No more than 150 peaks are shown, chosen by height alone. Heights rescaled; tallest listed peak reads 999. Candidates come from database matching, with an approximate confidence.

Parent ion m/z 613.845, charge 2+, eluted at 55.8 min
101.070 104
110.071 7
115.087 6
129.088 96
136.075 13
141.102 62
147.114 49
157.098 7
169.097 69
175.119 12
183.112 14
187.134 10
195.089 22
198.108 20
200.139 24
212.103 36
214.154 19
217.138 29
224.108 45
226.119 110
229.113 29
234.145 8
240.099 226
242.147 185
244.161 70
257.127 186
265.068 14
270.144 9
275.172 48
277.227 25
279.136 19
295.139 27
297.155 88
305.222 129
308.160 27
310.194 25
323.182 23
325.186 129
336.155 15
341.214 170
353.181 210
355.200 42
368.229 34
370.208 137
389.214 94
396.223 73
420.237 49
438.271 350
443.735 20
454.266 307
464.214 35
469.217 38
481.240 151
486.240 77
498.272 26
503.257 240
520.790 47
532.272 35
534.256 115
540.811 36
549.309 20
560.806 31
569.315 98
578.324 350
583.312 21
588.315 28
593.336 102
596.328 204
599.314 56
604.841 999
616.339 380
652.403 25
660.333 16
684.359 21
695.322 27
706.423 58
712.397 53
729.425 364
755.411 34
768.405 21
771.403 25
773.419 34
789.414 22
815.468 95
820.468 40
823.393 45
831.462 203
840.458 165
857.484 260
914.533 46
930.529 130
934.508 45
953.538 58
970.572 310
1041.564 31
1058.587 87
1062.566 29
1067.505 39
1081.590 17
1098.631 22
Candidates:
  QQLQILNNQK [very strong, 99%]
Modifications: none
Share of listed intensity explained: 50%
Bonds covered: 9 of 9
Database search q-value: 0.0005
Protein match: Uncharacterized protein (POCTA_138.1.T0390304, A0A8S1U806)
Precursor neutral mass: 1225.675 Da
Residues whose order the peaks leave open: none
Assigned peaks:
- 604.84: parent-H2O++
- 616.34: y5+
- 729.43: y6+
- 970.57: y8+
- 857.48: y7+
- 503.26: y4+
- 240.10: b2-NH3+
- 353.18: b3-NH3+
- 257.13: b2+
- 840.46: y7-NH3+
- 481.24: b4-NH3+
- 370.21: b3+
- 101.07: a1+
- 593.34: b5-H2O+
- 389.21: y3+
- 486.24: y4-NH3+
- 953.54: y8-NH3+
- 706.42: b6-H2O+
- 599.31: y5-NH3+
- 712.40: y6-NH3+
- 147.11: y1+
- 275.17: y2+
- 934.51: b8-H2O+
- 820.47: b7-H2O+
- 1062.57: b9-H2O+
- 498.27: b4+
- 1098.63: y9+
- 1081.59: y9-NH3+

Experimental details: The peptides come from proteins digested with trypsin. For these measurements the instrument was LTQ Orbitrap Elite.